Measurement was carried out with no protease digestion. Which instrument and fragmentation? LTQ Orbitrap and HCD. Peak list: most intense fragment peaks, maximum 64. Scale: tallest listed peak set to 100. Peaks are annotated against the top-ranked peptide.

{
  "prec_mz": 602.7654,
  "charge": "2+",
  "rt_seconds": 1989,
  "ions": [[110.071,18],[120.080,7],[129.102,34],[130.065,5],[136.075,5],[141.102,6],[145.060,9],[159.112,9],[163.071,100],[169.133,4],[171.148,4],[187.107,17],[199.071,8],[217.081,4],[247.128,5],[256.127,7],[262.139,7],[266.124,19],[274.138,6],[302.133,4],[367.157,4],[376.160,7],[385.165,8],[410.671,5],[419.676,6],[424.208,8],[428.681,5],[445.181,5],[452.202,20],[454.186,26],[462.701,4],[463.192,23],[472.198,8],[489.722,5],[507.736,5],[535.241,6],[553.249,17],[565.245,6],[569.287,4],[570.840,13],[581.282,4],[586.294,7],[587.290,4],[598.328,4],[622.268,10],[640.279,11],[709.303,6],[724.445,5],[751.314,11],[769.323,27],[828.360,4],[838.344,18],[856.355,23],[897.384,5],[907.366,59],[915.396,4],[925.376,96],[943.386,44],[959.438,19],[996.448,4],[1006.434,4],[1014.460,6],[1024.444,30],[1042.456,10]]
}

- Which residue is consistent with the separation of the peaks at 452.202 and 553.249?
  Gap: 101.047 | Match: threonine (T) | Residue mass: 101.048

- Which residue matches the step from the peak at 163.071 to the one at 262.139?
  A gap of 99.068 fits valine (V), residue mass 99.068.

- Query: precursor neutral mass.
  1203.516 Da = 2 × (m/z − 1.00728).

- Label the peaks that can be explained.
  163.071 y2 +SG | 262.139 y3 +V | 565.245 y6 +ESS | 266.124 b3 +AGH | 452.202 b4 +W | 553.249 b5 +T | 640.279 b6 +S | 769.323 b7 +E | 385.165 b7²⁺ | 856.355 b8 +S | 428.681 b8²⁺ | 943.386 b9 +S | 472.198 b9²⁺ | 1042.456 b10 +V | 145.060 y2-H2O | 535.241 b5-H2O | 622.268 b6-H2O | 751.314 b7-H2O | 376.160 b7-H2O²⁺ | 838.344 b8-H2O | 419.676 b8-H2O²⁺ | 925.376 b9-H2O | 463.192 b9-H2O²⁺ | 1024.444 b10-H2O | 424.208 a4 | 828.360 a8 | 915.396 a9 | 1014.460 a10 | 159.112 internal-SV-CO | 187.107 internal-SV | 199.071 internal-SE-H2O | 217.081 internal-SE | 256.127 internal-SSV-H2O | 274.138 internal-SSV | 110.071 imm. H

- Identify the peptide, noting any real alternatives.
  1) AGHWTSESSVSG: secure

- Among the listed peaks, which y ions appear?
  y2, y3 and y6.

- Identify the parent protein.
  Fibrinogen alpha chain (FGA, P02671), residues 370 to 381.